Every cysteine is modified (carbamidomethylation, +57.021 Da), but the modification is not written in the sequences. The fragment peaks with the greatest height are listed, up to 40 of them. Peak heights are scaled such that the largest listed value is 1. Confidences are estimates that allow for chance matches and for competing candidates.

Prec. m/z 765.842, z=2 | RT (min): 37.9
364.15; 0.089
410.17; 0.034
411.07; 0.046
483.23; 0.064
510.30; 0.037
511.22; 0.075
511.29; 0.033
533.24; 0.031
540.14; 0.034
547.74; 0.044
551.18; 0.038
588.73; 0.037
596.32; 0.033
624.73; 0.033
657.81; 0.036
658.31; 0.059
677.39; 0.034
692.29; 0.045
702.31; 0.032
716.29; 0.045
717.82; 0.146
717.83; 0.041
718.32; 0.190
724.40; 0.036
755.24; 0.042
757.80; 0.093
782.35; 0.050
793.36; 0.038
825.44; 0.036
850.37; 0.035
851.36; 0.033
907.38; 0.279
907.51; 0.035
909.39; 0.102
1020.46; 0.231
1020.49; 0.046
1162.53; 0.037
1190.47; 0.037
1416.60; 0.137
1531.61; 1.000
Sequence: TDFFIGGEEGMAEK
Probability: 90%
Competing matches: -
Calculated monoisotopic mass: 1529.6708 Da
Cleavages seen: 6 of 13
Protein match: Nuclear migration protein nudC (NUDC, Q9Y266)
Observed mass: 1529.669 Da
Stretches of unproven order: T1-D2, E8-K14
Explained peaks: 364.15 b3 | 410.17 int DFF | 483.23 a4 | 511.22 b4 | 657.81 y12^2+ | 793.36 y7 | 850.37 y8 | 907.38 y9 | 1020.46 y10

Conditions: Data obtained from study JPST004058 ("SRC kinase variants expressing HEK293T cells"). Species of origin: Homo sapiens. Sample conditions: strain: HEK293T; material: cell lysate; extract: TiO2 phosphopeptide enrichment. Peptides were produced with trypsin as the protease.